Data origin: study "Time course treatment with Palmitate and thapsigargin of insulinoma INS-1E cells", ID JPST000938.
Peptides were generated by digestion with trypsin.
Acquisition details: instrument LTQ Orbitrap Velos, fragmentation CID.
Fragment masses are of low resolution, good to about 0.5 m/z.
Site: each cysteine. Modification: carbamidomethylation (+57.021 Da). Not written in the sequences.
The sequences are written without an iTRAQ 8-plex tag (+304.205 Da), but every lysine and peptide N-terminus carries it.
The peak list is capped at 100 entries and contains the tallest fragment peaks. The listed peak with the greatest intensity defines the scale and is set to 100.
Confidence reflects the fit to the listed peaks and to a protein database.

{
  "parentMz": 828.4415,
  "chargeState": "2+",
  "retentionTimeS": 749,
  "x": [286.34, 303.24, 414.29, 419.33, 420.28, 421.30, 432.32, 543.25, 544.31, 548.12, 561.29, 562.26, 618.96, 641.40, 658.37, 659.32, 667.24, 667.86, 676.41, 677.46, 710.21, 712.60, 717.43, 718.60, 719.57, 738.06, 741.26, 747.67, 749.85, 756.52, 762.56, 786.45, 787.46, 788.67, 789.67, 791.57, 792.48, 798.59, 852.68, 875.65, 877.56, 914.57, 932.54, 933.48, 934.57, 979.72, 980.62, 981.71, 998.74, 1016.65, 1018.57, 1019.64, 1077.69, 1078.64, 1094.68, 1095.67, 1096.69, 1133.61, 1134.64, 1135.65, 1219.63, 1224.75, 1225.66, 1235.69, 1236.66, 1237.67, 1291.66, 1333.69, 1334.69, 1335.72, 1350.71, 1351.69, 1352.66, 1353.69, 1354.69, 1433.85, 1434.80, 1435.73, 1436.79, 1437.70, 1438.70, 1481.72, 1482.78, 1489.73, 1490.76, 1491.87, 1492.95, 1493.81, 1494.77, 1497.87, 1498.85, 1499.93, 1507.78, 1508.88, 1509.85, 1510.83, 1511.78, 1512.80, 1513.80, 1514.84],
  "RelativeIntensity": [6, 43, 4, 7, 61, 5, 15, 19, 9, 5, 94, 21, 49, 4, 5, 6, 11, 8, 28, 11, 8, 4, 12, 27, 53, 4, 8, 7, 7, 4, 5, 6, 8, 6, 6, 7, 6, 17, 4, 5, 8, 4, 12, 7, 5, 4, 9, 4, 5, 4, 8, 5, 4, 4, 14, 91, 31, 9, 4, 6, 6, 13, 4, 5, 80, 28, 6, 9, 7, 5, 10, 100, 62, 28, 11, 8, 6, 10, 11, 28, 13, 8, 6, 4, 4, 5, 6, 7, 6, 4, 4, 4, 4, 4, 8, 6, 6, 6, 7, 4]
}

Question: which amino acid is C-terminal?
Arginine, written R.

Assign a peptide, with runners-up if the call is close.
* DKQDEEQR | 0.99

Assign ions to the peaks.
y2 303.24
y3 432.32
y4 561.29
y5 676.41
y7 1236.66
y7^2 618.96
b1 420.28
b2 852.68
b3 980.62
b4 1095.67
b5 1224.75
b7 1481.72
y3-18 414.29
y4-18 543.25
y5-18 658.37
y5-17 659.32
y6-18 786.45
y6-17 787.46
y7-17 1219.63
b4-18 1077.69
b4-17 1078.64
b1 iso1 421.30
y4 iso1 562.26
y5 iso1 677.46
b3 iso1 981.71
b4 iso1 1096.69
b5 iso1 1225.66
y7 iso1 1237.67
b7 iso1 1482.78